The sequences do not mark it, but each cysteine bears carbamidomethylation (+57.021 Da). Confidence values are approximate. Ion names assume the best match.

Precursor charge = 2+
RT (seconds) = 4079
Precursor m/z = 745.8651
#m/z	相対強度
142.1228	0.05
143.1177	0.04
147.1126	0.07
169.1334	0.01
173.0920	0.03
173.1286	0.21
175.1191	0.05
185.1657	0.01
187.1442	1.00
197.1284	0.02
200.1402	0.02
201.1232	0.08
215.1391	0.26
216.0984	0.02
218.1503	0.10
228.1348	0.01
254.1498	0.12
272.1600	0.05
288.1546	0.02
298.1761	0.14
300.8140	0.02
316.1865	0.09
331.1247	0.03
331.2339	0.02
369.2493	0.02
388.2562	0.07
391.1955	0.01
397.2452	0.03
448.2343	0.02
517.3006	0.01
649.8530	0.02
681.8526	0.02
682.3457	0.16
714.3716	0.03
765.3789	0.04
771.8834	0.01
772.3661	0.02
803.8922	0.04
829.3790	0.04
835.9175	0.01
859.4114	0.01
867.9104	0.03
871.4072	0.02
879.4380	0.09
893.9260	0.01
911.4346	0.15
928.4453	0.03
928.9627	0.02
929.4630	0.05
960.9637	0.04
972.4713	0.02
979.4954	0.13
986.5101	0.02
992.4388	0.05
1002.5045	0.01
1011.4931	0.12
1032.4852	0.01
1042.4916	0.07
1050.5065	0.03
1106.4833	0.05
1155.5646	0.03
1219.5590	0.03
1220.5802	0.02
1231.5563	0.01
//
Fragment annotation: b2 (173.0920), y1 (175.1191), b3-H2O (254.1498), b3 (272.1600), y3 (448.2343), y5 (682.3457), y6-CH4SO (765.3789), y6 (829.3790), y7-CH4SO (928.4453), b9-CH4SO (979.4954), y7 (992.4388), y8-CH4SO (1042.4916), y8 (1106.4833), y9-CH4SO (1155.5646), y9 (1219.5590)
Ranked matches:
- ATVLNYM[Oxidation]PHCIR: strong
Calculated monoisotopic mass: 1489.7170 Da
Precursor mass error: -0.9 ppm
Order not shown by the fragments: A1-T2, P8-H9, C10-I11

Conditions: Organism: Rattus norvegicus. Recorded for this sample: strain: Sprague-Dawley; material: liver; treatment: disulfiram; dose: 100 mg/kg body weight; medium: standard diet; time: 12 weeks. The proteins had been digested by trypsin. Instrument = Q Exactive; fragmentation = HCD.